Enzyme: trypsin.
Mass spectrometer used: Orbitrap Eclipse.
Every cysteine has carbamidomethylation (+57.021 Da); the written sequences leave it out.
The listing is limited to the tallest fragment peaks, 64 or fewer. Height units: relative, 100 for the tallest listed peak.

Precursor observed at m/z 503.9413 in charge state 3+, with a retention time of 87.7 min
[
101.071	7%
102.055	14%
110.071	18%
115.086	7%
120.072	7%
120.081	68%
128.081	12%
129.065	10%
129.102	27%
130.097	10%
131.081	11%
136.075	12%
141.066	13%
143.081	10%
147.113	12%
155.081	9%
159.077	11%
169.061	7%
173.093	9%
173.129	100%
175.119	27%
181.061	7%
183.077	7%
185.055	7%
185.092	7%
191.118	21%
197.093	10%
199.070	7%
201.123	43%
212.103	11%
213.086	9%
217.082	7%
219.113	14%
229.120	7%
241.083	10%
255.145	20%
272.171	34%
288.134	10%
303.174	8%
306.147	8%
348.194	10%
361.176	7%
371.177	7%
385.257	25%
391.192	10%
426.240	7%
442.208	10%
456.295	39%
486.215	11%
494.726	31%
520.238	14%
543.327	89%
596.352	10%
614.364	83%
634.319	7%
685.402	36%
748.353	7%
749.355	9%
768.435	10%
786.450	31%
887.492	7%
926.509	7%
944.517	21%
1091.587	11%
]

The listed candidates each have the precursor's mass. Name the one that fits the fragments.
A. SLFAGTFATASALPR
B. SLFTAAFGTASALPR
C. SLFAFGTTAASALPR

C.

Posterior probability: 99%
Peak identities:
115.09: int. AA-CO
120.08: immonium F
131.08: int. GT-CO
141.07: int. GT-H2O
143.08: int. AA
155.08: int. TA-H2O
159.08: int. GT
173.09: int. TA
173.13: a2
175.12: y1
191.12: int. FA-CO
201.12: b2
219.11: int. FA
255.15: y2-NH3
272.17: y2
288.13: int. FGT-H2O
306.15: int. FGT
348.19: b3
385.26: y3
456.30: y4
543.33: y5
596.35: y6-H2O
614.36: y6
685.40: y7
768.44: y8-H2O
786.45: y8
887.49: y9
926.51: y10-H2O
944.52: y10
1091.59: y11